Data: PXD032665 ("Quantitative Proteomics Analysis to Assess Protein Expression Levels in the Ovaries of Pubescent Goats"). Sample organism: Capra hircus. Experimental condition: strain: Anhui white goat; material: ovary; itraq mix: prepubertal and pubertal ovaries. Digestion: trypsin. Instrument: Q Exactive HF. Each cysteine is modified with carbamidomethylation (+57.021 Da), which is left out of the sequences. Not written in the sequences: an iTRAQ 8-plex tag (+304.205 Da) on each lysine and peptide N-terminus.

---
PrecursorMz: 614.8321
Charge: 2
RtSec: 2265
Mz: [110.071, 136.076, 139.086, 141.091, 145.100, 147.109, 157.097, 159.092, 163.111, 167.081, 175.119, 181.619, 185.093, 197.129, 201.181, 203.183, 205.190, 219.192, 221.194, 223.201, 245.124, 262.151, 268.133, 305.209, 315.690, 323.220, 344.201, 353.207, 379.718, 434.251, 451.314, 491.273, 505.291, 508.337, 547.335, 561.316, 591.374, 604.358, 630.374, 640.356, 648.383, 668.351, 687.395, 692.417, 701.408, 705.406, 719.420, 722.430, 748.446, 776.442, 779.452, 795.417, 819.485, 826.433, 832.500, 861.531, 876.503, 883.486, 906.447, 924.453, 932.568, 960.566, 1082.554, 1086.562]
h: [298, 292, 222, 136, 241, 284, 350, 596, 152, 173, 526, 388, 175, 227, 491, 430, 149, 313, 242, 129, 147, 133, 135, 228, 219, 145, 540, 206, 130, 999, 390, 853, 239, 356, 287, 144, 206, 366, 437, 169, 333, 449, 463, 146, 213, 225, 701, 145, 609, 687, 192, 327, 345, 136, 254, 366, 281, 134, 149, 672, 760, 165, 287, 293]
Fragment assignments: Imm-Y 136.076; Imm-W 159.092; y1 175.119; y2-NH3 245.124; y2 262.151; b1 434.251; b2 505.291; y4 561.316; a3 640.356; b3 668.351; y6 795.417
Sequence: EAYWISR
ID confidence: probable, 95%
Elemental formula: C50[13C]7H85N14[15N]O15 | Theoretical neutral mass: 1227.6555 Da | Explained intensity: 20% | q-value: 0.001 | Protein's organism: Capra hircus | Order taken from the database: W4-I5